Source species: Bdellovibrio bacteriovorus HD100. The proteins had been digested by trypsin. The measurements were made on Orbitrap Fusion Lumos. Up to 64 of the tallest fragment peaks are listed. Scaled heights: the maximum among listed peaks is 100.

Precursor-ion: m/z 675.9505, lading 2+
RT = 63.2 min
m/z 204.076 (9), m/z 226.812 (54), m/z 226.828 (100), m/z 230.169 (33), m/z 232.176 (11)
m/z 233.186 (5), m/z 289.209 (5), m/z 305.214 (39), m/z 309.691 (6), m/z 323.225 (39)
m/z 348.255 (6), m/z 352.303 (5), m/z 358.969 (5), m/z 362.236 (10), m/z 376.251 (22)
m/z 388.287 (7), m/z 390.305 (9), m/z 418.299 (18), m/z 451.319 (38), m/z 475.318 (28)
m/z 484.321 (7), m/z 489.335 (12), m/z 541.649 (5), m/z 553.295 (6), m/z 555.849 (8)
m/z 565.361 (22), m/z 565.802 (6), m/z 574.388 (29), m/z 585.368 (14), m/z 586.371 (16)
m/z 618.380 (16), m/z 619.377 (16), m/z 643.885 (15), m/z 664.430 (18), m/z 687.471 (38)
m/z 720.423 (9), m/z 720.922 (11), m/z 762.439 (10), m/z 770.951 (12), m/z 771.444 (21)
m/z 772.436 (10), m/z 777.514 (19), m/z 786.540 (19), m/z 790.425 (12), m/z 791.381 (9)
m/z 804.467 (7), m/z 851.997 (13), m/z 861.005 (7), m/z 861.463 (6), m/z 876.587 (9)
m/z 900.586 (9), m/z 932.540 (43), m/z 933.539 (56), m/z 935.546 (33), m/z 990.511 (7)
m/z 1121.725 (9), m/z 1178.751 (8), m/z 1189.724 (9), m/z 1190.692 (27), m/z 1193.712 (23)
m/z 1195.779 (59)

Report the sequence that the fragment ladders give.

Precursor: m/z 675.9505; charge: 2+; neutral mass: 1349.886 Da.

Here is the y series, read from the C-terminus and starting from water plus a proton (19.018):
y1 451.319: +432.301 = K(+304.21)
y2 565.361: +114.042 = N
y3 664.430: +99.069 = V
y4 777.514: +113.084 = L/I
y5 876.587: +99.073 = V
The gap from the last y ion to the whole peptide (MH+) is 474.31, which corresponds to maybe A + V, or G + L/I, after taking off the terminal +304.21; order not shown

The b ladder begins at 1.007 (a proton) and is read from the N-terminus:
b1 362.236: +361.229 = G with the terminal +304.21
b2 475.318: +113.082 = L/I
b3 574.388: +99.070 = V
b4 687.471: +113.083 = L/I
b5 786.540: +99.069 = V
b6 900.586: +114.046 = N
Between the last b ion and the whole peptide (MH+ - H2O): 432.30 = K(+304.21)

The peptide matched here is [TMTpro]-GIVIVNK[TMTpro]; its mass is calculated as 1349.889 Da. The mass differences alone cannot distinguish L from I.

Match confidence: confident, 99%
Peak identities:
cleaved tag: 305.214
b4: 687.471
y1: 451.319
b3: 574.388
b2: 475.318
y2: 565.361
b5: 786.540
y4: 777.514
y3: 664.430
b1: 362.236
y5: 876.587
b6: 900.586